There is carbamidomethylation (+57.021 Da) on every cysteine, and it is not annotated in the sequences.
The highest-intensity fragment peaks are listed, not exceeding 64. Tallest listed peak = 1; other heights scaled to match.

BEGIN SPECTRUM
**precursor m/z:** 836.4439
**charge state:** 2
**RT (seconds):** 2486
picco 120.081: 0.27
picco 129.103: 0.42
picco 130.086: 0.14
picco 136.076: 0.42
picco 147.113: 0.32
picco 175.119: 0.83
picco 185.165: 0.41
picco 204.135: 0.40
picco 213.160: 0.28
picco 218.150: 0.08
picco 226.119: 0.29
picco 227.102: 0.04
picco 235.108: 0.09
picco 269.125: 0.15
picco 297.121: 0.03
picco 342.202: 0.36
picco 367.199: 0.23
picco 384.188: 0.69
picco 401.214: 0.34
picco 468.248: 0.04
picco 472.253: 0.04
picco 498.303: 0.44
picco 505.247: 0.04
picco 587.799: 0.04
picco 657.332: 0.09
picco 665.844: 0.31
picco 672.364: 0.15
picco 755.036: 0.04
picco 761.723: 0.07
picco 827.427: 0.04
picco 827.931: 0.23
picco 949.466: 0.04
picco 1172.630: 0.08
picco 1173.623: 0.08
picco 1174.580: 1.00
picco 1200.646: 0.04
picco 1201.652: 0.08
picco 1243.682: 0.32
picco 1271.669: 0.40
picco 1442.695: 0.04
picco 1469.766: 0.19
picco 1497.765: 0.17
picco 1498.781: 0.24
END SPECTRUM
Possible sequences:
#1 LVERPQNYSLAPER [very high]
Share of listed intensity explained: 74%
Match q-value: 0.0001
Order taken from the database: L1-V2, P5-Q6, N7-Y8, S9-L10, P12-E13
Fragment matches: 136.076 (imm Y), 175.119 (y1+), 185.165 (a2+), 213.160 (b2+), 226.119 (PQ internal), 227.102 (PE internal), 342.202 (b3+), 384.188 (y3-NH3+), 401.214 (y3+), 472.253 (y4+), 498.303 (b4+), 587.799 (y10++), 657.332 (y11-NH3++), 665.844 (y11++), 672.364 (y6+), 827.427 (precursor-H2O++), 827.931 (precursor-NH3++), 949.466 (y8+), 1174.580 (y10+), 1200.646 (b10+), 1243.682 (a11+), 1271.669 (b11+), 1442.695 (y12-NH3+), 1469.766 (a13+), 1497.765 (b13+), 1498.781 (b13+ M+1)

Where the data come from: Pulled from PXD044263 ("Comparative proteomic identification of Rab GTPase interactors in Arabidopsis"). Sample from Arabidopsis thaliana. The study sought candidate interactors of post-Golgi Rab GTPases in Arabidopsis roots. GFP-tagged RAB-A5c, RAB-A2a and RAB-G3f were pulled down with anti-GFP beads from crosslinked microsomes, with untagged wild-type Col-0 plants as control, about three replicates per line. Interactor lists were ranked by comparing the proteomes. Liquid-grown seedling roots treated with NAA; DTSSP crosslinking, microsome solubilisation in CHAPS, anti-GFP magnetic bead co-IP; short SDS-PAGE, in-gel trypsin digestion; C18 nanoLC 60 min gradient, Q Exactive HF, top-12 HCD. Peptides were produced with trypsin as the protease.